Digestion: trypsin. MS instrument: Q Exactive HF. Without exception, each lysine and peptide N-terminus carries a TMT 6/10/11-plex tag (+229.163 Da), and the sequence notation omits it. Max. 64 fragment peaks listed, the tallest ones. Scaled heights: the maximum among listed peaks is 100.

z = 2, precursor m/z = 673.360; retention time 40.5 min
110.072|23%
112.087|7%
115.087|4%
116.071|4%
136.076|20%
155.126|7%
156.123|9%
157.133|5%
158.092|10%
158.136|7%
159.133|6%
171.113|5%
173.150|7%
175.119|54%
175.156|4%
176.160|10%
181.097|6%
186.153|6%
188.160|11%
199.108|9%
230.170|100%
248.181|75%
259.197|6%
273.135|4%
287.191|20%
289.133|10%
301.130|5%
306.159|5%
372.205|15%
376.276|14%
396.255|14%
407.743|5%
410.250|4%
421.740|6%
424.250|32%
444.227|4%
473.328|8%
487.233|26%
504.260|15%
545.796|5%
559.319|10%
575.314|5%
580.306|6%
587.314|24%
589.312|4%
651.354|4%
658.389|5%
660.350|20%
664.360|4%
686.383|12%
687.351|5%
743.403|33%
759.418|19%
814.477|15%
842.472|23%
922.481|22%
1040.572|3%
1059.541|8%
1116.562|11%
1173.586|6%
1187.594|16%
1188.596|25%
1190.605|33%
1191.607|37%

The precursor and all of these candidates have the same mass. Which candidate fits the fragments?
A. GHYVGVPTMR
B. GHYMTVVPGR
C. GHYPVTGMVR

GHYVGVPTMR, option A.

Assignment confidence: near certain, 99%
Annotation: imm H (110.072); imm R-NH3 (112.087); imm Y (136.076); y1-NH3 (158.092); internal-PT-CO (171.113); y1 (175.119); internal-PT-H2O (181.097); internal-PT (199.108); whole tag (230.170); a1 (259.197); internal-HY-CO (273.135); b1 (287.191); y2-NH3 (289.133); internal-HY (301.130); y2 (306.159); b5++ (372.205); a2 (396.255); b6++ (421.740); b2 (424.250); y4-NH3 (487.233); y4 (504.260); a3 (559.319); b3 (587.314); a4 (658.389); y6 (660.350); precursor-H2O++ (664.360); b4 (686.383); b5 (743.403); y7 (759.418); a6 (814.477); b6 (842.472); y8 (922.481); b8 (1040.572); y9 (1059.541)